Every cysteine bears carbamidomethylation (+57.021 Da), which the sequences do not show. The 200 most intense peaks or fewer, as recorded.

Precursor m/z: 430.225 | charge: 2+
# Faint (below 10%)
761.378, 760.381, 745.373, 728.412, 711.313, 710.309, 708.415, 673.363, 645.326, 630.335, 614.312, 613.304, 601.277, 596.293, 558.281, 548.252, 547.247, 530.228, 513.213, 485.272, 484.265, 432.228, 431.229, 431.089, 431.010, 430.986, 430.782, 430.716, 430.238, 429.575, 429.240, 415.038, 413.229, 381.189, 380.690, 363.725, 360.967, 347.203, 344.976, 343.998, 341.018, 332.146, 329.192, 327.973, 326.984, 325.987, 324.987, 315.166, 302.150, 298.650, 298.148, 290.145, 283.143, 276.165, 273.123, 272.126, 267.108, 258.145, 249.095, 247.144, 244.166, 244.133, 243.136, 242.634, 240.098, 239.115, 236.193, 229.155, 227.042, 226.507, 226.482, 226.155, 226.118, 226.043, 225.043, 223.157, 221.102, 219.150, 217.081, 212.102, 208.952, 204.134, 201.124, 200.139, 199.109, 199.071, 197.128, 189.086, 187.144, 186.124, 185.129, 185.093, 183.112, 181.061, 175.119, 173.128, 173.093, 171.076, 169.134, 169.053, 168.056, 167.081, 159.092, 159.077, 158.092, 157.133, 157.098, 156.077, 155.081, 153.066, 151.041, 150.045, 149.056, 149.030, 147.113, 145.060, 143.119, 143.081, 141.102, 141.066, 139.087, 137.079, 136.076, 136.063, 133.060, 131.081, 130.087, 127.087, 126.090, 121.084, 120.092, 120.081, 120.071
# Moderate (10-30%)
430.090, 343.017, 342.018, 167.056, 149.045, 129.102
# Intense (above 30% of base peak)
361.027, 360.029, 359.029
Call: VFEHATR
ID confidence: good
Elemental formula: C38H58N12O11 | Calculated monoisotopic mass: 858.4348 Da | Explained intensity: 8% | Backbone bonds with an ion: 6 of 6 | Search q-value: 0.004 | Protein: GTP-binding protein Rho1 (RHO1, A0ABP0AWD0)
Explained peaks: immonium F at 120.081, immonium F+i at 121.084, y1-NH3 at 158.092, y1 at 175.119, a2 at 219.150, y4^2 at 242.634, y4^2+i at 243.136, b2 at 247.144, y2 at 276.165, y5-H2O^2 at 298.148, y3-H2O at 329.192, y3 at 347.203, y6^2 at 380.690, y6^2+i at 381.189, y4 at 484.265, y4+i at 485.272, y5 at 613.304, y5+i at 614.312

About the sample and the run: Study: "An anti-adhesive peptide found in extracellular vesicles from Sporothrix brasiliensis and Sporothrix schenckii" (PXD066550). This one is from Sporothrix sp. EVs lyophilized, bead-lysed in 8 M urea, reduced (DTT), alkylated (iodoacetamide), trypsin-digested, stage-tip desalted; nanoLC C18 90-min gradient on Orbitrap Exploris 480, DDA with HCD. The digesting enzyme was trypsin. Tandem mass spectra were obtained on Orbitrap Exploris 480 by means of HCD fragmentation.